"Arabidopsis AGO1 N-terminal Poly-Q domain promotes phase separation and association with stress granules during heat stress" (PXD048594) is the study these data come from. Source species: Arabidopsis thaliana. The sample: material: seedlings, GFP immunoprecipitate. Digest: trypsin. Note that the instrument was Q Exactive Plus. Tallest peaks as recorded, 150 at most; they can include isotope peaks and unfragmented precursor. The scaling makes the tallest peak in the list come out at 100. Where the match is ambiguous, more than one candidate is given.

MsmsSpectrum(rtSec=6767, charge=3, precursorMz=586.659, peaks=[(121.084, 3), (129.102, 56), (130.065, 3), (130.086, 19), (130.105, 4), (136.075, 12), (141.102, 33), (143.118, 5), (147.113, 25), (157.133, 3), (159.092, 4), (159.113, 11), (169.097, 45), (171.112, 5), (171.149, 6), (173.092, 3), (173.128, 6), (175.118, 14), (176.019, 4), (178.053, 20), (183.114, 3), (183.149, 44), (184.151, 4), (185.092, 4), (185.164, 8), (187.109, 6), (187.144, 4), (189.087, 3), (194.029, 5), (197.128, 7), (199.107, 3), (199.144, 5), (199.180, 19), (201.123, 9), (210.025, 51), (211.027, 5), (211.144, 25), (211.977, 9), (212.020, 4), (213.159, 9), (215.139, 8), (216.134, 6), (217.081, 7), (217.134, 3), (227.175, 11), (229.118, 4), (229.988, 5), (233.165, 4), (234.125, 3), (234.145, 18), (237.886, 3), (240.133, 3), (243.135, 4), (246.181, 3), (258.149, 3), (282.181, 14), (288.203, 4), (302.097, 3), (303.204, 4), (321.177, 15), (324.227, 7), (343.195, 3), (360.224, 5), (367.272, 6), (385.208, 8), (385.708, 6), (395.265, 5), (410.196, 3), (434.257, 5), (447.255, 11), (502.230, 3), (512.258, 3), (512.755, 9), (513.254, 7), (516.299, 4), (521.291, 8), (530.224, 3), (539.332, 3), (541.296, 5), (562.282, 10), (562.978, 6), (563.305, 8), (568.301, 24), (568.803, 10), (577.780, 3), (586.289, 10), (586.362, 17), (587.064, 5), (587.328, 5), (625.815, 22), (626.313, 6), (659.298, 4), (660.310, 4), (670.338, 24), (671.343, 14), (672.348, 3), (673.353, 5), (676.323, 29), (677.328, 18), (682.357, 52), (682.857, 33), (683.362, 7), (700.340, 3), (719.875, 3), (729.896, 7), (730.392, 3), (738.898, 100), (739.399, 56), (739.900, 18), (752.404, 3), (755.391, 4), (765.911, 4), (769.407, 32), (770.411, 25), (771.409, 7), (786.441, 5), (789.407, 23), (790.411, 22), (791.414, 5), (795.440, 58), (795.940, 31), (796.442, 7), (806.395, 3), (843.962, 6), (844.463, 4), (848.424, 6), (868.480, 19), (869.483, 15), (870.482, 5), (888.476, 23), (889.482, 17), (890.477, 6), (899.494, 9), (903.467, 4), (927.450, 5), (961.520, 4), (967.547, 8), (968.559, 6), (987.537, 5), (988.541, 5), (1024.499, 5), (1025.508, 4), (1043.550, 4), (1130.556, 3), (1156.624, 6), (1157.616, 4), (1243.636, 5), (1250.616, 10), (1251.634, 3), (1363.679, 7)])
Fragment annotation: 129.102 -> y1-H2O, 130.086 -> y1-NH3, 130.105 -> y1-H2O isotope, 141.102 -> a2, 147.113 -> y1, 169.097 -> b2, 216.134 -> y2-H2O, 234.145 -> y2, 282.181 -> b3, 321.177 -> y3, 324.227 -> internal PII, 367.272 -> a4, 395.265 -> b4, 434.257 -> y4, 521.291 -> y5, 562.978 -> y15^3+, 568.301 -> y10^2+, 568.803 -> y10^2+ isotope, 625.815 -> y11^2+, 626.313 -> y11^2+ isotope, 673.353 -> y12-H2O^2+, 682.357 -> y12^2+, 682.857 -> y12^2+ isotope, 683.362 -> y12^2+ 2nd isotope, 729.896 -> y13-H2O^2+, 730.392 -> y13-H2O^2+ isotope, 738.898 -> y13^2+, 739.399 -> y13^2+ isotope, 739.900 -> y13^2+ 2nd isotope, 786.441 -> y14-H2O^2+, 795.440 -> y14^2+, 795.940 -> y14^2+ isotope, 796.442 -> y14^2+ 2nd isotope, 843.962 -> y15^2+, 844.463 -> y15^2+ isotope, 1250.616 -> y11
Peptide: APIIIDLSREESLSSK, probability 0.99
Modifications: none | Monoisotopic mass: 1756.9571 Da | Intensity explained: 44% | Bond coverage: 11 of 15 | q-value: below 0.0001 | Residues the ladder does not order: L7-E11
Likely interfering peptide: KDSPLEVVVLNDSGGVK [z=3] - 246.181 -> y2, 303.204 -> y3, 360.224 -> y4, 447.255 -> y5, 541.296 -> b5, 562.282 -> y6, 670.338 -> b6, 676.323 -> y7, 769.407 -> b7, 789.407 -> y8, 868.480 -> b8, 888.476 -> y9, 967.547 -> b9